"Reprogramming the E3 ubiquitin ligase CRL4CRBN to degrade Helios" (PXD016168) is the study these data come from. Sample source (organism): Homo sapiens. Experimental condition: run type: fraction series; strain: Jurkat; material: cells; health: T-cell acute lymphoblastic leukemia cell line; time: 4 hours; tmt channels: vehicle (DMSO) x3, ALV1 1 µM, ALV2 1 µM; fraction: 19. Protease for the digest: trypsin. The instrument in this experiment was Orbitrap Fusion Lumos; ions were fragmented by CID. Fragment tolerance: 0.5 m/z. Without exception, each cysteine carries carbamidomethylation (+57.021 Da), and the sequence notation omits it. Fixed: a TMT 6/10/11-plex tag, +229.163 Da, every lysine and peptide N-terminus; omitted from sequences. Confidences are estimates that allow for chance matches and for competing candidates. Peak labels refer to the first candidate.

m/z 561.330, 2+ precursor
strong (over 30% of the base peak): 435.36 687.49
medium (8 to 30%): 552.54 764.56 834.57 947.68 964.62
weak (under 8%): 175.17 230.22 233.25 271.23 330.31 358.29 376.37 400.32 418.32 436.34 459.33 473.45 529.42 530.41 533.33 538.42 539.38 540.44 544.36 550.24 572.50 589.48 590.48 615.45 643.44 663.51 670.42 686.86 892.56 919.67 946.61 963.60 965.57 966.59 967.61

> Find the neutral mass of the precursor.
Taking the proton mass 1.00728 off the m/z and then multiplying by 2 gives 1120.645 Da.

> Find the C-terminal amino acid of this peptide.
Arginine (R)

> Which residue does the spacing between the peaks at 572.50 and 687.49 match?
The step is 114.99; aspartate (D) has residue mass 115.03 and matches it.

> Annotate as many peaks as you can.
y1 at 175.17, y2-NH3 at 271.23, a1 at 330.31, b1 at 358.29, y3-NH3 at 418.32, y3 at 435.36, y3 isotope at 436.34, b2 at 459.33, y4 at 550.24, precursor-H2O++ at 552.54, b3 at 572.50, y5 at 663.51, b4 at 687.49, y6 at 764.56, b5 at 834.57, b6 at 947.68

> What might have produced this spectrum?
QTLDFLR
Posterior probability: 0.99
Other contenders: nothing close

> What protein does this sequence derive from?
Nipped-B-like protein (NIPBL, Q6KC79), residues 2592 to 2598.

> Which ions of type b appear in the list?
b1, b2, b3, b4, b5 and b6.

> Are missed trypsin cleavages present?
No missed cleavages.